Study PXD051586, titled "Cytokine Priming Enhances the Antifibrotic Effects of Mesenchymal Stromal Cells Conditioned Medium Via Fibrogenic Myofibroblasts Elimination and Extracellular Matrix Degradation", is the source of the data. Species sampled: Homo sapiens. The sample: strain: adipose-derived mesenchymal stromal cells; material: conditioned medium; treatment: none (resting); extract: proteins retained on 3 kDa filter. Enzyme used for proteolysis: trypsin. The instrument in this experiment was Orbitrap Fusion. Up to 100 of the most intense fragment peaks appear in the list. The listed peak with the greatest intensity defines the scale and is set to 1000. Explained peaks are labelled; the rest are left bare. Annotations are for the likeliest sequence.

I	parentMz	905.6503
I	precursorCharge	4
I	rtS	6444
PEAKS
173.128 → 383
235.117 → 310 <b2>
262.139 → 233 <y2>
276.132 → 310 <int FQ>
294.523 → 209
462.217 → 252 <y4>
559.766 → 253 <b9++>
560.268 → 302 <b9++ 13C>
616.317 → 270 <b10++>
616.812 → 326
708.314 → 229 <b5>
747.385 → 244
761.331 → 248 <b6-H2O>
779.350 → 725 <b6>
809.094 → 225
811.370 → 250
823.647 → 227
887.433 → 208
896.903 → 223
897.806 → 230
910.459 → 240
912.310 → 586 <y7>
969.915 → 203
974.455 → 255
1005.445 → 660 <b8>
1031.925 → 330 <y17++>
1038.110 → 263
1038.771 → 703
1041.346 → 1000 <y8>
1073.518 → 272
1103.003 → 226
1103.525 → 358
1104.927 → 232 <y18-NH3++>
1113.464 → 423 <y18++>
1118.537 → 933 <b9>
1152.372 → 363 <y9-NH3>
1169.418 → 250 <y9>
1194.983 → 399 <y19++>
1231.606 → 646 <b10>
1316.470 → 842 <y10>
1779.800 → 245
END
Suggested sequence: HPYFYAPELLYYANKYNGVFQEC[+58.0055]C[+58.0055]QAEDK - 99%
Elemental formula: C166H227N37O51S2 | Calculated monoisotopic mass: 3618.5748 Da | Error: -0.7 ppm | Intensity explained: 65% | Backbone bonds with an ion: 14 of 28 | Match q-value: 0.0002 | Species: Bos taurus | Order not shown by the fragments: H1-P2, Y3-Y5, P7-E8, A13-V19, C23-Q25, A26-E27, D28-K29